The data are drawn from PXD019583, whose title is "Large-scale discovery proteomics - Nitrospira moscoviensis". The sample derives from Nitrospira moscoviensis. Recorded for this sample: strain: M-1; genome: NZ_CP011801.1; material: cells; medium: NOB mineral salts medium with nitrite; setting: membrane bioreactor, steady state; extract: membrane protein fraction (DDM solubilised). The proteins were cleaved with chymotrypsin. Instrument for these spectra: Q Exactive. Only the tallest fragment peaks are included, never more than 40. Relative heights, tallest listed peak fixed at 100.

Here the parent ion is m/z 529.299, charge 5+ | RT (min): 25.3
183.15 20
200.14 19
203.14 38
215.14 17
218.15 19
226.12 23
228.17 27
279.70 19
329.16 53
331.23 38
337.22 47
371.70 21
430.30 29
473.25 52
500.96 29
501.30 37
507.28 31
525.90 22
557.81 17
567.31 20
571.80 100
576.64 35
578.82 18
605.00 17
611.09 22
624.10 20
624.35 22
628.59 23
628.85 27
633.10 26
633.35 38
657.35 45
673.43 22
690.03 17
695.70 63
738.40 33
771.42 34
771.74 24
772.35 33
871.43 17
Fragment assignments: 203.14: y2 | 331.23: y3 | 430.30: y4 | 279.70: y5^2 | 673.43: y6 | 337.22: y6^2 | 500.96: y13^3 | 329.16: b3 | 371.70: b6^2 | 507.28: b9^2 | 571.80: b10^2 | 576.64: b15^3 | 657.35: b17^3 | 695.70: b18^3 | 738.40: b19^3 | 771.42: b20^3 | 525.90: p-NH3^5 | 200.14: int(KA) | 215.14: int(TI) | 228.17: int(KV) | 501.30: y13^3+i
Best match: GRDKERGTIEARTKELEDKVKAL, 90%
PTMs: none
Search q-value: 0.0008
Neutral mass: 2641.459 Da
Cleavage: one end was not made by the enzyme